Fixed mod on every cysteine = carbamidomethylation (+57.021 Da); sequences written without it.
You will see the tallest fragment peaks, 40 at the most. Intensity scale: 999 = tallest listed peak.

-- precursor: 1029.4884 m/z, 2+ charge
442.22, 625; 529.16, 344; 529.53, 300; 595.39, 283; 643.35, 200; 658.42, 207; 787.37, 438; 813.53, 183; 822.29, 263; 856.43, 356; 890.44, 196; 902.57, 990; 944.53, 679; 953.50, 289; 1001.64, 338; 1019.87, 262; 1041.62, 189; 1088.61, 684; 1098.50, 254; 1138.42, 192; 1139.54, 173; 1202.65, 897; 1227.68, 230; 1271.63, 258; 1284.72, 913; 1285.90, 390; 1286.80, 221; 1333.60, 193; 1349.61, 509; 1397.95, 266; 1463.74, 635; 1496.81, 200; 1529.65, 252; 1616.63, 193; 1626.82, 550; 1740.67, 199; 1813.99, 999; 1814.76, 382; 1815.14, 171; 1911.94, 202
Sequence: AVFNYNFNSVDEESPVVK
Est. probability: 99%
Runners-up: none in contention
Mods: none; Formula: C93H136N22O31; Error: -5.8 ppm; Matched intensity: 60%; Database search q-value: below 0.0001; From protein: Uncharacterized protein (AB1Y20_012278, A0AB34IP03); Protein positions: 286-303; Protein's organism: Prymnesium parvum; Observed mass: 2056.962 Da; Order taken from the database: A1-V2, P15-V17
Assignments: 442.22: y4, 529.16: y5, 595.39: b5, 658.42: y6, 787.37: y7, 856.43: b7, 902.57: y8, 944.53: y16²⁺, 953.50: b8-NH3, 1001.64: y9, 1088.61: y10, 1138.42: b10-H2O, 1202.65: y11, 1271.63: b11, 1349.61: y12, 1463.74: y13, 1529.65: b13, 1616.63: b14, 1626.82: y14, 1740.67: y15, 1911.94: b17

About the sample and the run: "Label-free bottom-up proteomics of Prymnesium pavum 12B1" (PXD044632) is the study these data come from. The sample under study is from Prymnesium parvum. Conditions of this sample: strain: 12B1; material: lyophilized cell pellet; extract: tryptic peptides (urea/SDS lysate). Proteins were subjected to digestion with trypsin. Note that the data were acquired on Orbitrap Fusion with CID fragmentation. Expect fragment mass errors of up to 0.5 m/z.